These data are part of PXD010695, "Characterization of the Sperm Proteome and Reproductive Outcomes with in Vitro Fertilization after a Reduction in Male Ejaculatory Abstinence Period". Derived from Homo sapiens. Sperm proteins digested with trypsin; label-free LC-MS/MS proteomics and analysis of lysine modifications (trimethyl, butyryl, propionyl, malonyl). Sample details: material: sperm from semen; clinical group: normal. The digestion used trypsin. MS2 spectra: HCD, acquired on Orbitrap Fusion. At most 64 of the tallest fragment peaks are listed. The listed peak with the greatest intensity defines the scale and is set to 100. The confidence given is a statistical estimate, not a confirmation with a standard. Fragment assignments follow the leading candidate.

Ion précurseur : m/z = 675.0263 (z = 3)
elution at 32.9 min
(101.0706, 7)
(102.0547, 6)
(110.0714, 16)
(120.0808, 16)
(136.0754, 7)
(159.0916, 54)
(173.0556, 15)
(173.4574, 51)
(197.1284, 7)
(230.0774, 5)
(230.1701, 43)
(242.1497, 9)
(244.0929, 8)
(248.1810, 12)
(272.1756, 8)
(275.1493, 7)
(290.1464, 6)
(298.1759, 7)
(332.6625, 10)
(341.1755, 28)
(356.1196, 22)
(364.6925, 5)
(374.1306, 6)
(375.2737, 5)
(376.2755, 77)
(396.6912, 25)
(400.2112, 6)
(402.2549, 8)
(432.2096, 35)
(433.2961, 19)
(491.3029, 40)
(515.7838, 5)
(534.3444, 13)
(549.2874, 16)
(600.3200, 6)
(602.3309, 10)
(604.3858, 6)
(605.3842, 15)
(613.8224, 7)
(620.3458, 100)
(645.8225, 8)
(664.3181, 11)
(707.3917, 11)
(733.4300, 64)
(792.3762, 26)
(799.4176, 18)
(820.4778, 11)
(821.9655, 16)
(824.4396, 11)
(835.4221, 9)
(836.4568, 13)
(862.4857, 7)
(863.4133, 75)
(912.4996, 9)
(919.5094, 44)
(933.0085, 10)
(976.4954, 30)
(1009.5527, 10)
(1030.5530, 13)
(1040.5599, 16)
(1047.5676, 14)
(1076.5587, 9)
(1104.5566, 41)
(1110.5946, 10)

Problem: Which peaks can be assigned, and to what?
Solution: 376.2755 y1 | 491.3029 y2 | 620.3458 y3 | 733.4300 y4 | 919.5094 y5 | 1047.5676 y6 | 402.2549 b2 | 549.2874 b3 | 664.3181 b4 | 792.3762 b5 | 863.4133 b6 | 976.4954 b7 | 1104.5566 b8 | 602.3309 y3-H2O | 600.3200 b4-CH4SO | 799.4176 b6-CH4SO | 912.4996 b7-CH4SO | 1040.5599 b8-CH4SO | 835.4221 a6 | 1076.5587 a8 | 242.1497 int LQ | 244.0929 int DQ | 101.0706 immonium Q | 102.0547 immonium E | 159.0916 immonium W | 230.1701 cleaved tag

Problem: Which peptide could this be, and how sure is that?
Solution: [+229.1629]-TAM[+15.9949]DQALQWLEDK[+229.1629] (99%)

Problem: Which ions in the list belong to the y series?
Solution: y1, y2, y3, y4, y5 and y6.